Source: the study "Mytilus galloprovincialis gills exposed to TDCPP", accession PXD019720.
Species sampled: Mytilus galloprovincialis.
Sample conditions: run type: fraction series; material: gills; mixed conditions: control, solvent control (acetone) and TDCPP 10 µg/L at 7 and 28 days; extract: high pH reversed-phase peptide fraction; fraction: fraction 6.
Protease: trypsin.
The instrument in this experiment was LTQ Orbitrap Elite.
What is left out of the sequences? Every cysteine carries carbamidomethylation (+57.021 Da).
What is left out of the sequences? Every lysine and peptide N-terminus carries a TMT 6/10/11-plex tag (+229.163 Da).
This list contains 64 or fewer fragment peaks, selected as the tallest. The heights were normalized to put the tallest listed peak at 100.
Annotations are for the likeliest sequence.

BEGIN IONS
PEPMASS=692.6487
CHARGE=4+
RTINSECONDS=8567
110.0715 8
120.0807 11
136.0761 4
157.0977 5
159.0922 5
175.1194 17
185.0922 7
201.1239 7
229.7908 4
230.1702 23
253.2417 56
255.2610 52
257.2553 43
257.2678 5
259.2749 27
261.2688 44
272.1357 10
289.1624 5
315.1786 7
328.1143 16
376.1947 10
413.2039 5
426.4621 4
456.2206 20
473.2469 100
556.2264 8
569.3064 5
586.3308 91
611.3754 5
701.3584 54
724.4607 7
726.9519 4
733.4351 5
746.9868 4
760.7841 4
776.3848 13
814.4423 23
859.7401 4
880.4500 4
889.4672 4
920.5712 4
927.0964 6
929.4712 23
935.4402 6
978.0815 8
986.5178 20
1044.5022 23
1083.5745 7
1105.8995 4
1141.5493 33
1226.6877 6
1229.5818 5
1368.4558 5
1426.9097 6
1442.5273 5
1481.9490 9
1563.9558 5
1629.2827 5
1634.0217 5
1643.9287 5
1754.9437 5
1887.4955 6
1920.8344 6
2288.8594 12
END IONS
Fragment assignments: 175.1194: y1 +R, 289.1624: y2 +N, 376.1947: y3 +S, 473.2469: y4 +P, 586.3308: y5 +I, 701.3584: y6 +D, 814.4423: y7 +I, 929.4712: y8 +D, 1044.5022: y9 +D, 1141.5493: y10 +P, 1426.9097: b8, 272.1357: y2-NH3, 456.2206: y4-NH3, 569.3064: y5-NH3, 611.3754: b3-NH3, 724.4607: b4-NH3, 157.0977: int SP-CO, 185.0922: int SP, 201.1239: int LS, 328.1143: int PDD, 413.2039: int LSPD, 556.2264: int PDDID, 230.1702: intact tag
Likeliest peptide: IREIITKNLSPDDIDIPSNR [very high]
Molecular formula: C115[13C]8H209N31[15N]2O38; Calculated monoisotopic mass: 2766.5645 Da; Intensity explained: 53%; Cleavages seen: 11 of 19; Protein: Rootletin (MGAL_10B030738, A0A8B6DTX0); Position in protein: 76-95; Protein's organism: Mytilus galloprovincialis; Neutral mass: 2766.566 Da; Residues whose order the peaks leave open: I1-N8, L9-S10